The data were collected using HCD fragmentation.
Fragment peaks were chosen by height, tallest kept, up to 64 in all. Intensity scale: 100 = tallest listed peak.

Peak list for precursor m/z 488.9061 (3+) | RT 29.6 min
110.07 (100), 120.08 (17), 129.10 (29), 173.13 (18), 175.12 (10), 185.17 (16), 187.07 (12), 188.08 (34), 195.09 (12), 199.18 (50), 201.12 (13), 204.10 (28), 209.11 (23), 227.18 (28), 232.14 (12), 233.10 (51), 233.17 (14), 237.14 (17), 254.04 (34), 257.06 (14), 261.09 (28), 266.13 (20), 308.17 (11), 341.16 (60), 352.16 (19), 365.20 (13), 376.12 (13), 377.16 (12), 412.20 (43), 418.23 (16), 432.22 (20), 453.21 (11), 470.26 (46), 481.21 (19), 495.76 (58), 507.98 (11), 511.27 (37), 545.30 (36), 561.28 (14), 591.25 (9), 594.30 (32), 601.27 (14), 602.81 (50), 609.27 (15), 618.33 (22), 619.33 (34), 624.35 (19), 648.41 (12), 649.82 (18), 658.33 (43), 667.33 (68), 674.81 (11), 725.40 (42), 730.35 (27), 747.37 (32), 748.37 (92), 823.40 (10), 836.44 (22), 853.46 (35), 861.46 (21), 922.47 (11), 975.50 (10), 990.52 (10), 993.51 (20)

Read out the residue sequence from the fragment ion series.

Charge 3+ and m/z 488.9061 put the neutral mass of the precursor at 1463.696 Da.

y ions in order from the C-terminus, measured from water plus a proton (19.018):
y2 204.10: +185.08 = a gap (could be A + N, or G + Q, in either order)
y3 341.16: +137.06 = H
y4 412.20: +71.04 = A
y5 511.27: +99.07 = V
y6 624.35: +113.08 = L/I
y7 725.40: +101.05 = T
y8 853.46: +128.06 = Q
y9 990.52: +137.06 = H
End of the y ladder to MH+: 474.18 = a gap, not read here

The b series is read from the N-terminus and starts from a proton (1.007):
b2 261.09: +260.08 = a gap (could be E + M, in either order)
b3 376.12: +115.03 = D

b 376.12 plus y 990.52 differs from the neutral mass plus two protons by 99.07 = V

Putting the steps together: (260.08 Da)DVHQTLVAH(185.08 Da). This is not a full sequence. L = Leu or Ile.

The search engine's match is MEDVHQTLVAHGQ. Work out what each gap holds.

ME accounts for the 260.08 gap (calc. 260.083).
GQ accounts for the 185.08 gap (calc. 185.080).
Calculated mass 1463.683 Da; observed 1463.696 Da.

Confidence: very high
Fragment ions: 110.07 imm. H, 187.07 y2-NH3, 195.09 internal HG, 204.10 y2, 209.11 internal AH, 233.10 a2, 237.14 internal VH, 261.09 b2, 266.13 internal HQ, 308.17 internal VAH, 341.16 y3, 352.16 internal DVH, 365.20 internal VHQ, 376.12 b3, 412.20 y4, 418.23 y8-H2O++, 495.76 y9++, 511.27 y5, 545.30 y10++, 594.30 y11-NH3++, 602.81 y11++, 624.35 y6, 658.33 y12-H2O++, 667.33 y12++, 725.40 y7, 836.44 y8-NH3, 853.46 y8, 990.52 y9